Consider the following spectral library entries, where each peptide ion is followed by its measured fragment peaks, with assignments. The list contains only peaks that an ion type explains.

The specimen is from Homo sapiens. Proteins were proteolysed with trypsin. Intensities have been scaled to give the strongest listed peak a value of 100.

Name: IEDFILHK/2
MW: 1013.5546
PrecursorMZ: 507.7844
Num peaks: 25
84.081 6 imm K-NH3
86.097 100 imm L/I
102.055 4 imm E
110.071 18 imm H
120.080 5 imm F
129.102 12 y1-H2O
130.086 5 y1-NH3
147.112 7 y1
215.138 29 a2
243.133 11 b2
251.149 6 int. LH
263.100 4 int. DF
266.160 11 y2-H2O
284.169 16 y2
358.159 5 b3
364.232 3 int. ILH
376.182 5 int. DFI
397.251 8 y3
442.235 3 y7-H2O++
487.211 2 b4-H2O
505.227 4 b4
510.334 3 y4
657.401 5 y5
772.439 17 y6
901.472 10 y7
Estimated confidence: 99%

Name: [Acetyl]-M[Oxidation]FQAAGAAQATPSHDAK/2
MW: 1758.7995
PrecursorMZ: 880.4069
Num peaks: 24
190.052 68 b1
218.149 16 y2
253.092 9 int. HD
276.133 64 int. FQ
337.118 11 b2
347.170 21 int. FQA
401.183 12 b3-CH4SO
437.175 15 int. PSHD
465.177 30 b3
472.218 17 b4-CH4SO
508.215 13 int. PSHDA
536.215 100 b4
607.251 21 b5
654.319 86 y6
664.273 26 b6
735.311 12 b7
755.365 32 y7
826.399 23 y8
937.426 18 y9-NH3
1025.495 44 y10
1096.536 17 y11
1153.557 78 y12
1224.595 51 y13
1295.635 39 y14
Estimated confidence: 99%

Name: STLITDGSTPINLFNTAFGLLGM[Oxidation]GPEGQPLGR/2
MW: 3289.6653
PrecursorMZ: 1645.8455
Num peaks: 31
232.140 22 y2
284.159 32 b3-H2O
302.169 17 b3
325.184 12 int. PIN
438.270 11 int. PINL
442.275 100 y4
627.354 40 y6
853.449 26 y8
910.468 59 y9
1050.527 46 y11-CH4SO
1057.517 13 y10
1114.527 64 y11
1163.612 25 y12-CH4SO
1227.612 30 y12
1333.721 27 y14-CH4SO
1397.715 37 y14
1398.715 40 y14 M+1
1480.791 19 y15-CH4SO
1544.781 26 y15
1545.789 28 y15 M+1
1551.808 13 y30++
1615.829 17 y16
1716.868 13 y17
1766.917 14 y18-CH4SO
1767.914 18 y18-CH4SO M+1
1830.923 16 y18
1831.912 26 y18 M+1
1913.981 9 y19-CH4SO
1914.977 19 y19-CH4SO M+1
1977.997 13 y19
2415.246 10 y23
Estimated confidence: 99%

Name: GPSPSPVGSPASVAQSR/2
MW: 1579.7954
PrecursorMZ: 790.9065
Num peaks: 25
127.086 17 a2
169.133 9 int. PV-CO
175.118 10 y1
185.091 15 int. PS
197.127 11 int. PV
224.100 10 b3-H2O
242.111 24 b3
282.145 8 int. PSP
408.185 11 b5-H2O
426.197 16 b5
438.234 10 int. PSPVG
461.243 13 y4
569.792 9 y12-NH3++
578.305 68 y12++
621.823 9 y13++
622.310 9 b7
670.350 50 y14++
815.434 91 y8
902.462 22 y9
959.485 100 y10
1058.541 14 y11
1155.606 85 y12
1242.645 26 y13
1339.691 14 y14
1426.711 19 y15
Estimated confidence: 99%